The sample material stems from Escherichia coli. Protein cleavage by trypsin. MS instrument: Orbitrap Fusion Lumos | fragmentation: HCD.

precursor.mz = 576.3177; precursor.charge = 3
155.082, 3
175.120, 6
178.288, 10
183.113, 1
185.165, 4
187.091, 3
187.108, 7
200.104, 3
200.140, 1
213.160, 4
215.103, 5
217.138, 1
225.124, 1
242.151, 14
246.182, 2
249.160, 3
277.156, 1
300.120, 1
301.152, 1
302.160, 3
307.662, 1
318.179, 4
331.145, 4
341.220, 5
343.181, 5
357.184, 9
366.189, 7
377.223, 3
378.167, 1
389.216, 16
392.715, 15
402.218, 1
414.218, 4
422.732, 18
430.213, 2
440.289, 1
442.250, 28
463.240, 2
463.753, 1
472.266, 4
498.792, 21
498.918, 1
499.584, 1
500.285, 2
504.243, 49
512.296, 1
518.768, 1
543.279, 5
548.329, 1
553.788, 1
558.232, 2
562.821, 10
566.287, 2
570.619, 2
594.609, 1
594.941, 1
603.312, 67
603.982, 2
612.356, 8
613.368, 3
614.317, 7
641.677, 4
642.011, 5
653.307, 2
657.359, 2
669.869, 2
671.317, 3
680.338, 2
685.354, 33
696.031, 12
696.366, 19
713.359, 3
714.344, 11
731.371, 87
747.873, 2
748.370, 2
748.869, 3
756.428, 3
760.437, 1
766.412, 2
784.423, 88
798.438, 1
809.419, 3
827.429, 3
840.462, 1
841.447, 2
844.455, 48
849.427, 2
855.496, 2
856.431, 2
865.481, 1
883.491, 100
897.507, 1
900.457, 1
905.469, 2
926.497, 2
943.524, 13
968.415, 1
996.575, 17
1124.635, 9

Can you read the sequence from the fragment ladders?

The neutral mass of the precursor (m/z 576.3177, 3+) is 1725.931 Da.

Start at 19.018 (water plus a proton) and follow the y series from the C-terminus:
y1 175.120: +156.102 = R
y2 318.179: +143.059 = E(+14.02)
y3 389.216: +71.037 = A
y4 504.243: +115.027 = D
y5 603.312: +99.069 = V
y6 731.371: +128.059 = Q
y7 844.455: +113.084 = L/I
y8 943.524: +99.069 = V
How far from the last y ion to MH+? 783.41 = a gap, not read here

b ions read from the N-terminal end; the starting point is a proton (1.007):
b 301.152: +300.145 = a gap, not read here
b 543.279: +242.127 = a gap that fits E + L/I, or K + N (order open)
b 614.317: +71.038 = A
b 685.354: +71.037 = A
b 784.423: +99.069 = V
b 883.491: +99.068 = V
b 996.575: +113.084 = L/I
b 1124.635: +128.060 = Q

Combined: (300.145 Da)(242.127 Da)AAVVLQVDAE(+14.02)R. These steps give only the mass of each gap. I and L are not distinguished.

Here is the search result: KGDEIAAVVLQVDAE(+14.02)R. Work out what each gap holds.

The gap of 300.145 is KGD, calculated 300.143.
The gap of 242.127 is EI, calculated 242.127.
Its calculated mass is 1725.926 Da, and the precursor gives 1725.931.

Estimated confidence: 90%
Peaks accounted for: {"883.491": "b9", "784.423": "b8", "731.371": "y6", "603.312": "y5", "504.243": "y4", "844.455": "y7", "685.354": "b7", "442.250": "b9++", "498.792": "b10++", "422.732": "y7++", "996.575": "b10", "389.216": "y3", "392.715": "b8++", "242.151": "int LQ", "943.524": "y8", "714.344": "y6-NH3", "562.821": "b11++", "1124.635": "b11", "357.184": "y6-H2O++", "612.356": "b12++", "614.317": "b6", "366.189": "y6++", "187.108": "int VD-CO", "175.120": "y1", "215.103": "int VD", "341.220": "int VLQ", "343.181": "b7++", "543.279": "b5", "213.160": "int VL", "472.266": "y8++", "185.165": "int VL-CO", "318.179": "y2", "414.218": "y7-NH3++", "756.428": "a8", "827.429": "y7-NH3", "713.359": "y6-H2O", "302.160": "y5++", "855.496": "a9", "926.497": "y8-NH3", "766.412": "b8-H2O", "669.869": "b13++", "657.359": "a7", "865.481": "b9-H2O", "307.662": "b6++", "463.753": "y8-NH3++", "440.289": "int VVLQ", "301.152": "b3"}